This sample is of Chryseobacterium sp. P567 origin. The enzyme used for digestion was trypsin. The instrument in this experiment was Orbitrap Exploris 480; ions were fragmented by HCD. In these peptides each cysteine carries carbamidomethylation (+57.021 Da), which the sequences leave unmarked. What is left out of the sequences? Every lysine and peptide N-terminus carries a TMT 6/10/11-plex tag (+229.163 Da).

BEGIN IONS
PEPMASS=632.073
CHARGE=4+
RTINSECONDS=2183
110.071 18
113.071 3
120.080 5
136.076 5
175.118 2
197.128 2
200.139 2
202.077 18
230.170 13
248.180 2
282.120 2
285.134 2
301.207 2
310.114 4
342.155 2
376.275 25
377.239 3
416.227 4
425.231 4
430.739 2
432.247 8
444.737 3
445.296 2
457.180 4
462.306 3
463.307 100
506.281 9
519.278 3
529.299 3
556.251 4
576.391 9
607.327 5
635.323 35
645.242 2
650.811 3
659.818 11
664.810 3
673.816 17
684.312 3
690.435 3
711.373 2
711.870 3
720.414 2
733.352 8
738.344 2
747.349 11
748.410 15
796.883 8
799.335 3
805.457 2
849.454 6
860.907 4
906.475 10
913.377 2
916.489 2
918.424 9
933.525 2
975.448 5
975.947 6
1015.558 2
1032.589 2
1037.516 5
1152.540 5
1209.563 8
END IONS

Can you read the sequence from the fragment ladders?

A precursor at m/z 632.073 with charge 4+ means a neutral mass of 2524.263 Da.

The y series is read from the C-terminus and starts from water plus a proton (19.018):
y1 376.275: +357.257 = K(+229.16)
y2 463.307: +87.032 = S
y3 576.391: +113.084 = L/I
y4 690.435: +114.044 = N
y5 805.457: +115.022 = D
y6 933.525: +128.068 = Q
y7 1032.589: +99.064 = V
MH+ minus the last y ion: 1492.68 = an open gap

b ions read from the N-terminal end; the starting point is a proton (1.007):
b1 377.239: +376.232 = F with the terminal +229.16
b2 506.281: +129.042 = E
b3 635.323: +129.042 = E
b4 748.410: +113.087 = L/I
b5 849.454: +101.044 = T
b6 906.475: +57.021 = G
b7 1037.516: +131.041 = M
b8 1152.540: +115.024 = tentatively D
b9 1209.563: +57.023 = G

Given the precursor mass, the b ion at 1209.563 and the y ion at 1032.589 break bonds that are 284.13 apart: possibly F + H (order not shown)

Sequence with mass gaps: FEELTGM{115.024}G{284.13}VQDNLSK. Leu and Ile weigh the same, so both are written L.

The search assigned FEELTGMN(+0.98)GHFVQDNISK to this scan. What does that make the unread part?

N(+0.98) accounts for the 115.024 gap (calc. 115.027).
HF accounts for the 284.13 gap (calc. 284.127).
Peptide mass: 2524.267 Da (calculated).

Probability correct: 98%
Ion assignments: 110.071 = imm H, 120.080 = imm F, 230.170 = whole tag, 285.134 = internal HF, 310.114 = internal N(+0.98)GH, 342.155 = internal GHF, 376.275 = y1, 377.239 = b1, 445.296 = y2-H2O, 457.180 = internal N(+0.98)GHF, 463.307 = y2, 506.281 = b2, 576.391 = y3, 607.327 = a3, 635.323 = b3, 664.810 = b10-H2O²⁺, 673.816 = b10²⁺, 690.435 = y4, 720.414 = a4, 738.344 = b11-H2O²⁺, 747.349 = b11²⁺, 748.410 = b4, 796.883 = b12²⁺, 805.457 = y5, 849.454 = b5, 860.907 = b13²⁺, 906.475 = b6, 916.489 = y6-NH3, 918.424 = b14²⁺, 933.525 = y6, 975.448 = b15²⁺, 975.947 = b15²⁺ M+1, 1015.558 = y7-NH3, 1032.589 = y7, 1037.516 = b7, 1152.540 = b8, 1209.563 = b9